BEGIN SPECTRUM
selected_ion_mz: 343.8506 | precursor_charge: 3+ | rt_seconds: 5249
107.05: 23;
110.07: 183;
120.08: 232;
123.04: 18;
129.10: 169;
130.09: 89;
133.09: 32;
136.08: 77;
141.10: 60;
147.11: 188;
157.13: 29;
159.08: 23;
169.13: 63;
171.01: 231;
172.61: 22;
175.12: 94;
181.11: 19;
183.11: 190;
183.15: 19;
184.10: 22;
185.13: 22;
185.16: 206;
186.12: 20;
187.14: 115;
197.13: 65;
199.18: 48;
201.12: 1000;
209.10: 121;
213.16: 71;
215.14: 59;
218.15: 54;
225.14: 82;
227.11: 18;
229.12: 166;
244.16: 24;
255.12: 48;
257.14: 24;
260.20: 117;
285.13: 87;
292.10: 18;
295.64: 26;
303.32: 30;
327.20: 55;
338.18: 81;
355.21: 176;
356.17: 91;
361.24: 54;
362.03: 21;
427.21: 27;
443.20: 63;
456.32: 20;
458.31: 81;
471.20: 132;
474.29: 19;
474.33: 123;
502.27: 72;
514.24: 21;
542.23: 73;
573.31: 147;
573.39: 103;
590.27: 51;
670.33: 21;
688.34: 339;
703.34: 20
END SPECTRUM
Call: LDLDAFHAK
Confidence in the match: 50%
Next best: LDIDAFHAK (50%)
Leucine and isoleucine cannot be told apart here.
Measured neutral mass: 1028.530 Da
Interpreted peaks, assuming the first: 201.12 a(2); 688.34 y(6); 120.08 Imm-F; 147.11 y(1); 110.07 Imm-H; 355.21 y(3); 129.10 y(1)-H2O; 229.12 b(2); 573.31 y(5); 471.20 internal DAFH; 209.10 internal HA; 356.17 internal AFH; 130.09 y(1)-NH3; 285.13 internal FH; 502.27 y(4); 218.15 y(2); 427.21 internal AFHA; 257.14 internal FH-CO; 670.33 y(6)-H2O; 181.11 internal HA-CO

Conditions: Recorded for this sample: organism: microbial mat metagenome (Epsilon- and Gammaproteobacteria); material: filamentous microbial biofilm; setting: shallow-water marine gas vent, about 3 m depth; extract: total protein, Laemmli buffer and urea, in-gel trypsin digest; method: label-free nanoLC-MS/MS, C18, Q Exactive HF, data-dependent acquisition. Digestion protease: trypsin.